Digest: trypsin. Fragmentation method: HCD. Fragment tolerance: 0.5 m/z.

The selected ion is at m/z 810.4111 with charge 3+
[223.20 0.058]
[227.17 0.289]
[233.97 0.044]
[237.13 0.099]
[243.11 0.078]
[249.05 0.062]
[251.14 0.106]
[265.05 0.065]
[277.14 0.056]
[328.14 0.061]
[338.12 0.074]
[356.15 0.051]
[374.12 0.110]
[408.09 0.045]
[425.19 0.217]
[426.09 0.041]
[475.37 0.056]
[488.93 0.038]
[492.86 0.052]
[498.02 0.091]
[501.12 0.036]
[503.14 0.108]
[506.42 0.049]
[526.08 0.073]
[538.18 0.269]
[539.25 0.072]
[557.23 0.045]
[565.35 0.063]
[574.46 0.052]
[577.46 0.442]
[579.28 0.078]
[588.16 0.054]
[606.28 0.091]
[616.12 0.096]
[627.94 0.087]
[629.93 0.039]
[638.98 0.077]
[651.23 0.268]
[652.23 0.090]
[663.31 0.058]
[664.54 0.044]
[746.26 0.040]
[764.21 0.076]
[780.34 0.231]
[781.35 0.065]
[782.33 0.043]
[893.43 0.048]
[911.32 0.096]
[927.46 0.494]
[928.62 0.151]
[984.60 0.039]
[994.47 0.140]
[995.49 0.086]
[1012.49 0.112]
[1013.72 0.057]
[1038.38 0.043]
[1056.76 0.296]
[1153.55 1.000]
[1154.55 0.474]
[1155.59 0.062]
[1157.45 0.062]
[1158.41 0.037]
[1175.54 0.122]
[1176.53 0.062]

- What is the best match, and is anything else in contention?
  1. GQGLLHGTFTYTPEFELLSYR (0.99)

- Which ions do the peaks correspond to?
  425.19 y3, 538.18 y4, 651.23 y5, 780.34 y6, 927.46 y7, 1153.55 y9, 577.46 y9++, 627.94 y10++, 243.11 b3, 356.15 b4, 606.28 b6, 663.31 b7, 911.32 b9, 1012.49 b10, 1175.54 b11, 638.98 b12++, 746.26 b8-H2O, 893.43 b9-H2O, 579.28 b11-H2O++, 328.14 a4, 426.09 y3 M+1, 539.25 y4 M+1, 652.23 y5 M+1, 781.35 y6 M+1, 928.62 y7 M+1, 1154.55 y9 M+1, 1176.53 b11 M+1